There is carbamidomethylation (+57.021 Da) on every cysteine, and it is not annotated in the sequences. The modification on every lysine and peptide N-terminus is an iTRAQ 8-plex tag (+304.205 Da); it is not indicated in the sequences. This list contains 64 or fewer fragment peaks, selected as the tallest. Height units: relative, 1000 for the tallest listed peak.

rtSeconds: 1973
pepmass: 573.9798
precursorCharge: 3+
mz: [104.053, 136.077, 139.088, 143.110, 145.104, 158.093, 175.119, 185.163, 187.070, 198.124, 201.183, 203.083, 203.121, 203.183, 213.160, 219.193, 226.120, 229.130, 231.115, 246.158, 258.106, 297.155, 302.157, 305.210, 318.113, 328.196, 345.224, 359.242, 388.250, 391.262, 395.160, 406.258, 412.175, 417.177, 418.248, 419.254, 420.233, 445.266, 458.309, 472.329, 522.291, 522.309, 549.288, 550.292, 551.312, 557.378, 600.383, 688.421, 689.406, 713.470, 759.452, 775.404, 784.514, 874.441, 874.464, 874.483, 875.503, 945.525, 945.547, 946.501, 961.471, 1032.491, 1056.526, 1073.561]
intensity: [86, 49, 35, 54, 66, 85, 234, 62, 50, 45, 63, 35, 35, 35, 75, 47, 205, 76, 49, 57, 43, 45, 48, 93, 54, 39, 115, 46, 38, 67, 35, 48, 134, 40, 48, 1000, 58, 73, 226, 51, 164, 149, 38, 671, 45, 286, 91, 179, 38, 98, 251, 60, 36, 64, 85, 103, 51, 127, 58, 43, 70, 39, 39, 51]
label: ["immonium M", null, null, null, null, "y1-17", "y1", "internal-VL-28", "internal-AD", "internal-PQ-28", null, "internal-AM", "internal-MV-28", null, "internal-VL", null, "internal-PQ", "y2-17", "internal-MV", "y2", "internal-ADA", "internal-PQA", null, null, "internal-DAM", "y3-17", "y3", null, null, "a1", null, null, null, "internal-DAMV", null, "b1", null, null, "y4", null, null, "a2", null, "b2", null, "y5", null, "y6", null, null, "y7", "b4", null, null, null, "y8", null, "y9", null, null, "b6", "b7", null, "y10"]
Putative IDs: {"NMPQADAMVLVAR": 0.90}
Modified residues: only the fixed ones
Theoretical neutral mass: 1718.9115 Da
Precursor mass error: +3.6 ppm
Matched intensity: 72%
Backbone bonds with an ion: 12 of 12
From protein: Nuclear receptor coactivator 5 (NCOA5, A0ABI7XYF0)
Position in protein: 291-303
Organism: Felis catus
Neutral mass: 1718.918 Da
Order not fixed by the main ion series: none

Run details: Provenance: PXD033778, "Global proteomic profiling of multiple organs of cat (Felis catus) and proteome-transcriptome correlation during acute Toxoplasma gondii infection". Species of origin: Felis catus. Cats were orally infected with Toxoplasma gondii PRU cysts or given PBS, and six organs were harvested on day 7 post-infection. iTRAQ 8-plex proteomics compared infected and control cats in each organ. The digest was prepared with trypsin. Note that the instrument was TripleTOF 5600.